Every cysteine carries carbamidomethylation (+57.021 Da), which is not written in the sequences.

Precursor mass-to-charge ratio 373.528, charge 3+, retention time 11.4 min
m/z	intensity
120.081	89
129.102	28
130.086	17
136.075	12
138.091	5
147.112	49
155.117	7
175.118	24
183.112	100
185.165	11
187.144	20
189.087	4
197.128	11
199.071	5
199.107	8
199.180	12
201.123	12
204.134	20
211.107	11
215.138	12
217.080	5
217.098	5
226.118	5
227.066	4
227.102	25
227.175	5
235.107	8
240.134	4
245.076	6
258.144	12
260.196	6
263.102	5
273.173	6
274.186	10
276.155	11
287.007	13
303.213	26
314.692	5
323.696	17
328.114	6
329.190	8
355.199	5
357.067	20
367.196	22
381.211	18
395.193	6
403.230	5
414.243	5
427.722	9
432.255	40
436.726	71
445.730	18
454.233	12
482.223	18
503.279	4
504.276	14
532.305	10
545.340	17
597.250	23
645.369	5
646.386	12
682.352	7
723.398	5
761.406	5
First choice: EVEDTIEKR, probability 99%
PTMs: none
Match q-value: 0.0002
From protein: (thale cress) hypothetical protein (AXX17_At1g48980, A0A178W6Q7)
Residues: 78-86
Organism: Arabidopsis thaliana
Observed mass: 1117.562 Da
Order not shown by the fragments: E1-V2
Fragment ions: 175.118: y1 +R, 303.213: y2 +K, 432.255: y3 +E, 545.340: y4 +I, 273.173: y4++, 646.386: y5 +T, 323.696: y5++, 761.406: y6 +D, 381.211: y6++, 445.730: y7++ +E, 414.243: y3-H2O, 314.692: y5-H2O++, 436.726: y7-H2O++, 211.107: b2-H2O, 201.123: a2

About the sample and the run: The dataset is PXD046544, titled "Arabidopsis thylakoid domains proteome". The biological source of the sample is Arabidopsis thaliana. Recorded for this sample: strain: Col-0; genotype: wild type; material: thylakoid stroma lamellae fraction. Proteolytic enzyme: trypsin. Tandem mass spectra were obtained on Q Exactive by means of HCD fragmentation.